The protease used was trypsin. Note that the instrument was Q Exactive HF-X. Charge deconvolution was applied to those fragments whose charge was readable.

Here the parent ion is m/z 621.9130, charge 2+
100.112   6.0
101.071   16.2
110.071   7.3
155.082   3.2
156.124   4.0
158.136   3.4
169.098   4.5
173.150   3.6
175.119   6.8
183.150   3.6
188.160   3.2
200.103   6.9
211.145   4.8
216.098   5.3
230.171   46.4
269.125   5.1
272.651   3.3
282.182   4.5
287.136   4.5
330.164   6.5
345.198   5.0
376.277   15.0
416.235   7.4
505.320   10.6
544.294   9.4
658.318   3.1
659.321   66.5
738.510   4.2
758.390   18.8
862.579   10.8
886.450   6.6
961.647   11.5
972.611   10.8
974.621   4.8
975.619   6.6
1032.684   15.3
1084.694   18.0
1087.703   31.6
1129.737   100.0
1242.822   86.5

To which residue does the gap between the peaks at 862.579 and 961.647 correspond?
Observed 99.068, residue mass 99.068, matched to valine (V).

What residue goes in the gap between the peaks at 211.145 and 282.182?
A residue mass of 71.037, that of alanine (A), matches the observed gap of 71.037.

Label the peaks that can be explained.
376.277 [y1 +K(tmt)], 505.320 [y2 +E], 862.579 [y3 +K(tmt)], 961.647 [y4 +V], 1032.684 [y5 +A], 1129.737 [y6 +P], 211.145 [b2 +IP], 282.182 [b3 +A], 738.510 [b5 +VK(tmt)], 183.150 [a2], 1242.822 [precursor], 230.171 [tag ion]

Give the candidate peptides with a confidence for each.
IPAVK(tmt)EK(tmt), probability 99%

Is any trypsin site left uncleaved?
The number of missed sites is 1: after K5.

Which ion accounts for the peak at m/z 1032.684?
At m/z 1032.684: y5, corresponding to the last 5 residues (AVKEK), charge 1+.